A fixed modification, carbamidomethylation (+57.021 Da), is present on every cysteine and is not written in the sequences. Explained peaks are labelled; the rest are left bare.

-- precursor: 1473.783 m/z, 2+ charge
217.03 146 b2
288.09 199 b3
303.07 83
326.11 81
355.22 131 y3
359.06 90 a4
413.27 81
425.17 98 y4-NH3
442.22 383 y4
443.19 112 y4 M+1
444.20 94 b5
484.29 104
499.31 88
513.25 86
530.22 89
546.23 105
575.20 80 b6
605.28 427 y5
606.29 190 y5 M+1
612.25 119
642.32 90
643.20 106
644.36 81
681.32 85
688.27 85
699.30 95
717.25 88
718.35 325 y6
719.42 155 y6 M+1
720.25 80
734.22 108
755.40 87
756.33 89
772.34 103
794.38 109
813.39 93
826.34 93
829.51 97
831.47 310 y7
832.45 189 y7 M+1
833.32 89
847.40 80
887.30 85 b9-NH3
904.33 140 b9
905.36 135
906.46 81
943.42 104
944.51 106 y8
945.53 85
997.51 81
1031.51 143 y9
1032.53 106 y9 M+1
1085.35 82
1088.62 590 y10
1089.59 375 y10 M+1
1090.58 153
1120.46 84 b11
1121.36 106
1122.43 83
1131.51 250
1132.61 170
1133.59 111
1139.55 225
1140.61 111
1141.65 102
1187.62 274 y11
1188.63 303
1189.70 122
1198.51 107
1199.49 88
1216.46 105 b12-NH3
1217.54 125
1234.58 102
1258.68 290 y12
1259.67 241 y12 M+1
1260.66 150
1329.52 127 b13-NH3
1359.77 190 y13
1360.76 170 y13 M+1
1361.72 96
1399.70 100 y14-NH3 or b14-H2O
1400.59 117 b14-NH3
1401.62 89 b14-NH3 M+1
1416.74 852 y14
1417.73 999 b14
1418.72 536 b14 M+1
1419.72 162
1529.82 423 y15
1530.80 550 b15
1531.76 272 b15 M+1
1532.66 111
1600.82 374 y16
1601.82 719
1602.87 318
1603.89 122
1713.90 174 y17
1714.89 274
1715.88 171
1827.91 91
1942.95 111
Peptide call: SEAVGMSNQTDLLALGTAVGSILLYSTVK(+8) - high
Formula: C122[13C]6H216N30[15N]2O44S; Theoretical neutral mass: 2945.5511 Da; Matched intensity: 58%; Protein's organism: Homo sapiens; Order not shown by the fragments: S1-E2, V4-G5, S7-Q9, T10-D11, T27-K29

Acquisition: The sample comes from Homo sapiens. Spectra were acquired on Orbitrap Fusion. Fragments were measured at unit resolution, so match them within 0.5 m/z.